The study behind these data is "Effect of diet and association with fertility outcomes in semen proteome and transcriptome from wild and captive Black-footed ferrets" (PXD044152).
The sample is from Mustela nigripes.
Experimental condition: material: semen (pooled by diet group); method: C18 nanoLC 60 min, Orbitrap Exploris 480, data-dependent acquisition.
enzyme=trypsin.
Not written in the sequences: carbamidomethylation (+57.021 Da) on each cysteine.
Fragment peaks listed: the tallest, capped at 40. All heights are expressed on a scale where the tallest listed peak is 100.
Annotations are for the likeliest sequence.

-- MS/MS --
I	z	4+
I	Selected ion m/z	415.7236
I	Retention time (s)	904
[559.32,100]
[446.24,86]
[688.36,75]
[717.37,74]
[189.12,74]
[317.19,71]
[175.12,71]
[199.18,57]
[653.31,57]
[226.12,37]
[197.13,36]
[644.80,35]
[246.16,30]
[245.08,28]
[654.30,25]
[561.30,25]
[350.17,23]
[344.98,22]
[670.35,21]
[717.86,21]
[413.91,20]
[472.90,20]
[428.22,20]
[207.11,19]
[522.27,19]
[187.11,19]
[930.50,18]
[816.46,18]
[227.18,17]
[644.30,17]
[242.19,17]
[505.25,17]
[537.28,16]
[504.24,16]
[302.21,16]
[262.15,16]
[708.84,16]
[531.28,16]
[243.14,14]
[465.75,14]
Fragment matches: 175.12 (y1), 246.16 (y2), 317.19 (y3), 446.24 (y4), 559.32 (y5), 688.36 (y6), 816.46 (y7), 930.50 (y8), 465.75 (y8²⁺), 653.31 (y11²⁺), 227.18 (b2), 428.22 (y4-H2O), 670.35 (y6-H2O), 522.27 (y9-H2O²⁺), 644.30 (y11-H2O²⁺), 644.80 (y11-NH3²⁺), 708.84 (y12-NH3²⁺), 199.18 (a2), 242.19 (int(LK)), 245.08 (int(DE))
Rank 1: ILKDEMNKEIEAAR
Reliability: high, 99%
Lower-ranked matches: nothing close
Molecular formula: C70H122N20O24S
Error: -0.5 ppm
Protein: Outer dense fiber protein 2 (ODF2, A0A8U0SXH3)
Precursor neutral mass: 1658.865 Da
Order not shown by the fragments: D4-M6